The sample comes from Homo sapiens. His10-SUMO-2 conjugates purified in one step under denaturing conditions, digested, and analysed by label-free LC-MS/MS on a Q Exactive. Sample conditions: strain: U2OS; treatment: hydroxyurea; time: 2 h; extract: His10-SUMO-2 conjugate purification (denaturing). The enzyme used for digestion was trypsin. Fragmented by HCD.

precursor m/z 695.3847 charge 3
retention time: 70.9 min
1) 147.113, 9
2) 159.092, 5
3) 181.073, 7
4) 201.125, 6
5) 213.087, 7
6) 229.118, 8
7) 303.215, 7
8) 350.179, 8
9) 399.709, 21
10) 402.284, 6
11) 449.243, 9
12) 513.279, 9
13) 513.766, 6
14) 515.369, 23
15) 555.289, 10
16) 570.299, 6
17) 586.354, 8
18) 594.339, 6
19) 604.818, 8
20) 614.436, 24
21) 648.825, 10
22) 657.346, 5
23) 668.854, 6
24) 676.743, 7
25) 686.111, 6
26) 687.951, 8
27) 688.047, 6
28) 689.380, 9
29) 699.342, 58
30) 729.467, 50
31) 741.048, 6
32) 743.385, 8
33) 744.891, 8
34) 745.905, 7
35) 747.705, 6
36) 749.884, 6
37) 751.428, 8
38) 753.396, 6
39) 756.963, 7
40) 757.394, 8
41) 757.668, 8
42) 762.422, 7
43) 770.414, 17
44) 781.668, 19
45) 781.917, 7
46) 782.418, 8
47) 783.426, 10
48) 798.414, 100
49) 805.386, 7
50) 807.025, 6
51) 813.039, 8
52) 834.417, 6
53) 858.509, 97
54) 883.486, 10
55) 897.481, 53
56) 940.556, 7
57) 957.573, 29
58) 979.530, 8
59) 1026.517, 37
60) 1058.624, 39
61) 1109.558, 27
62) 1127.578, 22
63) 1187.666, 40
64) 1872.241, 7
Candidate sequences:
- (ac)-RGEKGEVVETVEDVIVRK | 98%
Modified residues: acetylation on the N-terminus | Elemental formula: C89H154N26O31 | Monoisotopic mass: 2083.1273 Da | Error: +2.4 ppm | Matched intensity: 74% | Backbone bonds with an ion: 14 of 17
Assignments: 798.414 [b7] | 858.509 [y7] | 699.342 [b6] | 897.481 [b8] | 729.467 [y6] | 1187.666 [y10] | 1058.624 [y9] | 1026.517 [b9] | 957.573 [y8] | 1109.558 [b10-H2O] | 614.436 [y5] | 515.369 [y4] | 1127.578 [b10] | 399.709 [b7++] | 770.414 [a7] | 555.289 [b10-H2O++] | 513.279 [b4] | 449.243 [b8++] | 147.113 [y1] | 689.380 [precursor-H2O+++] | 350.179 [b6++] | 229.118 [int(EV)] | 604.818 [b11-H2O++] | 940.556 [y8-NH3] | 303.215 [y2] | 570.299 [b5] | 201.125 [int(TV)] | 402.284 [y3] | 513.766 [b9++] | 594.339 [y10++]